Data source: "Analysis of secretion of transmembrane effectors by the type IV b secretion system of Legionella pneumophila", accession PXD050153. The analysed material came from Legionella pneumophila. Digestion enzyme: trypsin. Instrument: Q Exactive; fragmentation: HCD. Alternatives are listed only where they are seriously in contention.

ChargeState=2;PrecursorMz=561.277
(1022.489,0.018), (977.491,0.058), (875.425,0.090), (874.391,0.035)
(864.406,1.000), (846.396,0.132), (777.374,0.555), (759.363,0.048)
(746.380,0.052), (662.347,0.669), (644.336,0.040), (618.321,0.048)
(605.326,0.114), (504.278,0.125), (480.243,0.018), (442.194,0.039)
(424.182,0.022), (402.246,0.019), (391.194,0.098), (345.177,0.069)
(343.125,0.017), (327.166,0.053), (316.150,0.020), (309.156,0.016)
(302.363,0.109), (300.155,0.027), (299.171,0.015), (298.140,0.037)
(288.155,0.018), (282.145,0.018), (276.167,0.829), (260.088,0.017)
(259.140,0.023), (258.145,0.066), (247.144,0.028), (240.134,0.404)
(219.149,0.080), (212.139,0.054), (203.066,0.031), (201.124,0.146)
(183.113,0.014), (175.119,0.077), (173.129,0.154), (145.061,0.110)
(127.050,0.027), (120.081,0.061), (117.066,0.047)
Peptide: GSLSDGTLDTR (firm)
Modifications: none; Formula: C44H76N14O20; Intensity explained: 85%; Protein: Lpg1974 family pore-forming outer membrane protein (O6C86_10850, A0AAP3HGA8); Organism: Legionella pneumophila; Measured neutral mass: 1120.539 Da; Termini: one end was not made by the enzyme; Stretches of unproven order: G1-S2
Marked peaks:
(1022.489,0.018) (unknown), (977.491,0.058) (y9), (875.425,0.090) (unknown), (874.391,0.035) (unknown)
(864.406,1.000) (y8), (846.396,0.132) (unknown), (777.374,0.555) (y7), (759.363,0.048) (y7-H2O)
(746.380,0.052) (unknown), (662.347,0.669) (y6), (644.336,0.040) (y6-H2O), (618.321,0.048) (unknown)
(605.326,0.114) (y5), (504.278,0.125) (y4), (480.243,0.018) (y9-H2O^2+), (442.194,0.039) (b5-H2O)
(424.182,0.022) (unknown), (402.246,0.019) (unknown), (391.194,0.098) (y3), (345.177,0.069) (b4)
(343.125,0.017) (unknown), (327.166,0.053) (b4-H2O), (316.150,0.020) (int(LSD)), (309.156,0.016) (unknown)
(302.363,0.109) (unknown), (300.155,0.027) (unknown), (299.171,0.015) (unknown), (298.140,0.037) (int(LSD-H2O))
(288.155,0.018) (int(SLS)), (282.145,0.018) (unknown), (276.167,0.829) (y2), (260.088,0.017) (int(SDG))
(259.140,0.023) (y2-NH3), (258.145,0.066) (b3), (247.144,0.028) (unknown), (240.134,0.404) (b3-H2O)
(219.149,0.080) (unknown), (212.139,0.054) (unknown), (203.066,0.031) (int(SD)), (201.124,0.146) (int(SL))
(183.113,0.014) (int(SL-H2O)), (175.119,0.077) (y1), (173.129,0.154) (int(SL-CO)), (145.061,0.110) (b2)
(127.050,0.027) (b2-H2O), (120.081,0.061) (unknown), (117.066,0.047) (a2)